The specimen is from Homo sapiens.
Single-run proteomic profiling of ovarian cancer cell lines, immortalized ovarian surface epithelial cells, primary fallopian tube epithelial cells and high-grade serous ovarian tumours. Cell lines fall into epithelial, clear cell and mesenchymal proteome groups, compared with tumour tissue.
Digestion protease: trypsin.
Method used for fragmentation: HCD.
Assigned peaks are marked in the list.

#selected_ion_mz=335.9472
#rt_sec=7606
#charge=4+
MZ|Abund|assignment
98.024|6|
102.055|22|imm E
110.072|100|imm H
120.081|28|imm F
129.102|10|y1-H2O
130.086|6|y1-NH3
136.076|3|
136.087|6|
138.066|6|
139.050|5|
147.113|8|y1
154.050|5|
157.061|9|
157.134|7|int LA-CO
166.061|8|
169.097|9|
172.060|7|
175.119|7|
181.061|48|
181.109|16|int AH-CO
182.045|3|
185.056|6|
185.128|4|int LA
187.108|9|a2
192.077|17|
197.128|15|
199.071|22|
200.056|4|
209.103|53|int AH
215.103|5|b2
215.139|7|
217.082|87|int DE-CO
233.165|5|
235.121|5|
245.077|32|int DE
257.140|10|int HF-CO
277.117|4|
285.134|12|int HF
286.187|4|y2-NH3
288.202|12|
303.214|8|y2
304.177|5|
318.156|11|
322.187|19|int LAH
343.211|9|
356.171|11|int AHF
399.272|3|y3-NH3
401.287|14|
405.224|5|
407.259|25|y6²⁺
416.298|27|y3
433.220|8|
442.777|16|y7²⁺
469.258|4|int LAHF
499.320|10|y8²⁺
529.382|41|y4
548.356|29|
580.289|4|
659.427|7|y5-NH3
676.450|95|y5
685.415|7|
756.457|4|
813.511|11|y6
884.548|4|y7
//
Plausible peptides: {"VDELAHFLLRK": 0.99}
PTMs: none; Chemical formula: C62H101N17O16; Theoretical neutral mass: 1339.7612 Da; Matched intensity: 69%; Cleavages seen: 9 of 10; Source protein: Melanoma-associated antigen 4 (MAGEA4, P43358); Taxon: Homo sapiens; Residues whose order the peaks leave open: V1-D2